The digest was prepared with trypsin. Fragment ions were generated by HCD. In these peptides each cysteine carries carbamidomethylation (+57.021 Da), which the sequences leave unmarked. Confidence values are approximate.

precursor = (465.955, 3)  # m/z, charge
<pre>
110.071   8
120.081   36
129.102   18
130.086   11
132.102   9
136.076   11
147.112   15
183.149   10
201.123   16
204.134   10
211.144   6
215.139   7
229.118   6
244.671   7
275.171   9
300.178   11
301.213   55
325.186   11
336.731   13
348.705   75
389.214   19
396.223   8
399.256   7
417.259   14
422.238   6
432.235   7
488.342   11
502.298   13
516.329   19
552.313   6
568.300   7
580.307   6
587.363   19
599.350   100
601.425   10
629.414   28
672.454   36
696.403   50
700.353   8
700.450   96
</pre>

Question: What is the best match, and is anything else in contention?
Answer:
  LFRVIAPPLNAGK - 99%

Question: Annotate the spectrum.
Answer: immonium F (120.081) | y1-H2O (129.102) | y1-NH3 (130.086) | y1 (147.112) | PL-CO internal (183.149) | y2 (204.134) | PL internal (211.144) | y3 (275.171) | y6^2 (300.178) | PLN internal (325.186) | y7^2 (348.705) | y4 (389.214) | PLNA internal (396.223) | b7^2 (399.256) | b3 (417.259) | PPLN internal (422.238) | y5 (502.298) | b4 (516.329) | y6 (599.350) | b5 (629.414) | a6 (672.454) | y7 (696.403) | b6 (700.450)